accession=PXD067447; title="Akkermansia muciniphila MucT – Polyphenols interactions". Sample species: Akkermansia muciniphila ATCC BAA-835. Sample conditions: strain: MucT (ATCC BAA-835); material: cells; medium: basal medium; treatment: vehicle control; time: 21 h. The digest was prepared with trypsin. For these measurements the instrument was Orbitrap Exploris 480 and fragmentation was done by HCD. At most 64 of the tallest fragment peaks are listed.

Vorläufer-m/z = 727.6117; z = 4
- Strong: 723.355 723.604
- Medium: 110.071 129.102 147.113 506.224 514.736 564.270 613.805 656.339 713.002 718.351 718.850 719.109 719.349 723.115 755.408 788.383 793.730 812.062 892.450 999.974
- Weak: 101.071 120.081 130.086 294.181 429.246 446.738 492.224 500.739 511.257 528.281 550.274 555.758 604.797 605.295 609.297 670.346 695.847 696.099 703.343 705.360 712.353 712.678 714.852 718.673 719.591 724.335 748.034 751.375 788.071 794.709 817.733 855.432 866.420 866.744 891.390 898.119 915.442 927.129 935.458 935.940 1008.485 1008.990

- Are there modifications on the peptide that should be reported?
  No, none to report.

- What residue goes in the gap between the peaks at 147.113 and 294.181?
  Difference 147.068, in line with phenylalanine (F) (residue mass 147.068).

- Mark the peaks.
  147.11: y1; 294.18: y2; 528.28: y4; 656.34: y5; 755.41: y6; 446.74: y7^2; 511.26: y8^2; 748.03: y18^3; 793.73: y19^3; 855.43: y21^3; 898.12: y22^3; 927.13: y23^3; 1008.49: b17^2; 718.35: b18^3; 751.38: b19^3; 817.73: b21^3; 129.10: y1-H2O; 130.09: y1-NH3; 935.46: b16-NH3^2; 999.97: b17-NH3^2; 101.07: a1; 723.12: precursor-H2O^4; 723.36: precursor-NH3^4; 110.07: imm. H; 120.08: imm. F; 723.60: precursor-NH3^4 M+1; 1008.99: b17^2 M+1

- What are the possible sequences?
  QSQGKHEQAHRQQITEEHVQAYFK
Match confidence: secure

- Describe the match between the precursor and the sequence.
  Calculated m/z: 727.6116; error: +0.2 ppm.

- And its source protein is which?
  Uncharacterized phage-associated protein-like protein (Amuc_2017, B2UP56), residues 134 to 157.

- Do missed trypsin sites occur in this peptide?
  The number of missed sites is 2: after K5 and R11.

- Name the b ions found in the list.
  b17, b18, b19 and b21.